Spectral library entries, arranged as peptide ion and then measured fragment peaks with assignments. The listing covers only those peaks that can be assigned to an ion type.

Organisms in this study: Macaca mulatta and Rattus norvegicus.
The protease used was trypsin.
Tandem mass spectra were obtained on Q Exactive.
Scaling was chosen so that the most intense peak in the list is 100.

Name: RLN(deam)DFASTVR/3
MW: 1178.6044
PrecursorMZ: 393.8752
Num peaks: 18
86.097 58 L/I immonium
112.087 6 R-17 immonium
120.081 100 F immonium
129.111 3 a1
157.108 4 y1-18
158.092 7 y1-17
175.119 35 y1
201.123 12 TV internal
257.160 9 y2-17
270.192 13 b2
274.186 13 y2
375.235 18 y3
385.218 21 b3
462.266 66 y4
500.245 89 b4
533.304 23 y5
647.313 33 b5
718.353 3 b6
Estimated probability: 0.99